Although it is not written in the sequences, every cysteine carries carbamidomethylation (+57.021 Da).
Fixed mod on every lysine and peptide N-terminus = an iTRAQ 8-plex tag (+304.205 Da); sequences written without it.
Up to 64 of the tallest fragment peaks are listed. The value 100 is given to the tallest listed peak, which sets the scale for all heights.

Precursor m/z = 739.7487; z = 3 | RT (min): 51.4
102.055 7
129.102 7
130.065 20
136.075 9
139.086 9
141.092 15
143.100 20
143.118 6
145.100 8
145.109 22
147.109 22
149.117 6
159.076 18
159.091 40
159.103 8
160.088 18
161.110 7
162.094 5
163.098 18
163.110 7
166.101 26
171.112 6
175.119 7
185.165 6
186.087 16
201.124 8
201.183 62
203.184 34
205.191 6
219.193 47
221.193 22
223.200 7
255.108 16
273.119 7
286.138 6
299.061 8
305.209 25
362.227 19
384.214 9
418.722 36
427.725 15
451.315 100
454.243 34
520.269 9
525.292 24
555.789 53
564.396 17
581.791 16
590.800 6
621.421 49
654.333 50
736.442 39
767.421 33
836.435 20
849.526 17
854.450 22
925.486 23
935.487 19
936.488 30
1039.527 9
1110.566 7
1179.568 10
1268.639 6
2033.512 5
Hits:
#1 GYQ(+0.98)LSANASAVLDGIK isolated at M+1 [0.90]
Monoisotopic mass: 2215.2310 Da
Cleavages seen: 14 of 15
Source protein: Water-soluble carotenoid protein (MAE_18910, B0JWN3)
Position in protein: 128-143
Peak assignments: 451.315 (y1+), 564.396 (y2+), 621.421 (y3+), 736.442 (y4+), 849.526 (y5+), 362.227 (b1+), 525.292 (b2+), 654.333 (b3+), 767.421 (b4+), 854.450 (b5+), 925.486 (b6+), 1039.527 (b7+), 1110.566 (b8+), 1268.639 (b10+), 836.435 (b5-H2O+), 255.108 (internal SAN-H2O), 273.119 (internal SAN), 286.138 (internal LDG), 136.075 (Imm-Y), 305.209 (whole tag)

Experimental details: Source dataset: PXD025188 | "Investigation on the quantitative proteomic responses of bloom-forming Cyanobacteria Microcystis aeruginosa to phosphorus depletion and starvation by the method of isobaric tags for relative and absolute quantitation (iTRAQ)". Derived from Microcystis aeruginosa. Conditions of this sample: strain: FACHB-905; material: cells; medium: BG-11 with varied phosphorus; time: 7 days; mixed conditions: phosphorus 5.4 mg/L (2 replicates), 0.054 mg/L (3 replicates), 0 mg/L (3 replicates); fraction: SCX fraction 5. Digestion enzyme: trypsin. Acquisition: HCD on Q Exactive HF.